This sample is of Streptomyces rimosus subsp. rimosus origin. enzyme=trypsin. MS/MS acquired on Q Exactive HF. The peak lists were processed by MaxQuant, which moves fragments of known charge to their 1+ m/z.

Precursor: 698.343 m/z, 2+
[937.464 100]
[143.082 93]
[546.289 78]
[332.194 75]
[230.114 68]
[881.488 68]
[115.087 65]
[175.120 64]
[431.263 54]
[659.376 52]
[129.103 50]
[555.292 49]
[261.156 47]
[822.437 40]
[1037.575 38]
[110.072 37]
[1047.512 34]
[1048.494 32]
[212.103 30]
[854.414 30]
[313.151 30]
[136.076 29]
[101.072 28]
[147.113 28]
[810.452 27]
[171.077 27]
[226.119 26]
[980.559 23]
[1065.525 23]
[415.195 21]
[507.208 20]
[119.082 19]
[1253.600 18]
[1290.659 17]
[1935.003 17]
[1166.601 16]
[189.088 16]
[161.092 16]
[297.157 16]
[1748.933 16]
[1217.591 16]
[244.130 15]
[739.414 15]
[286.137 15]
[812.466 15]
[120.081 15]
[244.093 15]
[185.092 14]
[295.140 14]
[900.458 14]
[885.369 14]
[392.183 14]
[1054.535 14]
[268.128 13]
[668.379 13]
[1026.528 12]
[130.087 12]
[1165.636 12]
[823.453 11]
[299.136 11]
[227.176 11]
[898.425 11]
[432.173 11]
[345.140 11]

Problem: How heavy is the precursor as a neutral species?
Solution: Neutral mass: 1394.671 Da; formula: (m/z − 1.00728) × 2.

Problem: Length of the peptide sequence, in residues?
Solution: The peptide is 13 residues long.

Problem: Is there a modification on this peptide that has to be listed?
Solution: Modifications to report: none.

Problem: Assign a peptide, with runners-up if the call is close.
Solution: AASTQDYIDVANK
Estimated confidence: 99%

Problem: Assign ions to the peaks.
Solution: 147.113 = y1; 261.156 = y2; 332.194 = y3; 431.263 = y4; 546.289 = y5; 659.376 = y6; 822.437 = y7; 937.464 = y8; 1065.525 = y9; 1253.600 = y11; 143.082 = b2; 230.114 = b3; 129.103 = y1-H2O; 130.087 = y1-NH3; 244.130 = y2-NH3; 1047.512 = y9-H2O; 1048.494 = y9-NH3; 212.103 = b3-H2O; 313.151 = b4-H2O; 115.087 = a2; 161.092 = int(ST-CO); 171.077 = int(ST-H2O); 189.088 = int(ST); 244.093 = int(QD); 345.140 = int(TQD); 392.183 = int(DYI); 432.173 = int(STQD); 507.208 = int(DYID); 101.072 = imm Q; 136.076 = imm Y